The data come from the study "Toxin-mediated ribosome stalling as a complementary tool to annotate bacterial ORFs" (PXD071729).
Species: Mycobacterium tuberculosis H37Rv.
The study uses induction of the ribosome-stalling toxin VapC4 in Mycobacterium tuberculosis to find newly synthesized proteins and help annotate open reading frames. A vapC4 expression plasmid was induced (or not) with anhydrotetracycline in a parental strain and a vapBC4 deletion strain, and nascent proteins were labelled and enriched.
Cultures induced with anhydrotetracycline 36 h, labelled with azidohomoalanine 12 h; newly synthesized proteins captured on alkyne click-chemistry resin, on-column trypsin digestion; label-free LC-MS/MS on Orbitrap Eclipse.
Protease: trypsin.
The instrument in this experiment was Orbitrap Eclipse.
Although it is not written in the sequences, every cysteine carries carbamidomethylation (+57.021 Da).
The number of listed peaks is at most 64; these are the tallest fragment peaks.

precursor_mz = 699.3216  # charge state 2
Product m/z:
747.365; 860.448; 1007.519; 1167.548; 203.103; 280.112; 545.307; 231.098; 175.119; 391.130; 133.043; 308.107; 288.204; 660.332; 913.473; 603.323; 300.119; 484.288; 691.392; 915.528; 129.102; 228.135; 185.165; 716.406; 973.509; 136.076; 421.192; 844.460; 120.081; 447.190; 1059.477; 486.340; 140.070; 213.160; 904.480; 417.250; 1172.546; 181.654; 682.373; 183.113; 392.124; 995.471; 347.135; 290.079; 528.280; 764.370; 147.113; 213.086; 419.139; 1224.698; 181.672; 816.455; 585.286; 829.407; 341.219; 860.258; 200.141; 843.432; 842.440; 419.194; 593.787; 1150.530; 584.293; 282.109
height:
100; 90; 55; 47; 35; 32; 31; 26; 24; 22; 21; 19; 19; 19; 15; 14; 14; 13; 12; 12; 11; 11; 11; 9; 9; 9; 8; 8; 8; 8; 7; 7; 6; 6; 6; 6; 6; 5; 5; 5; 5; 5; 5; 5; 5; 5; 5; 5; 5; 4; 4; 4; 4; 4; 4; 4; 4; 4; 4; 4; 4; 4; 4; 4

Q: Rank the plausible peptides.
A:
  TECFLSDQEIR, 99%

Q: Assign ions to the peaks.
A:
175.119: y1
288.204: y2
417.250: y3
545.307: y4
660.332: y5
747.365: y6
860.448: y7
1007.519: y8
1167.548: y9
231.098: b2
391.130: b3
528.280: y4-NH3
842.440: y7-H2O
1150.530: y9-NH3
213.086: b2-H2O
203.103: a2
280.112: internal-CF-CO
290.079: internal-EC
308.107: internal-CF
421.192: internal-CFL
120.081: imm(F)
133.043: imm(C(cam))
Probably mixed in: RLVDVSQDVIVR (2+), giving b4 484.288, y4 486.340, y7 816.455, b8 913.473, y8 915.528, b11 1224.698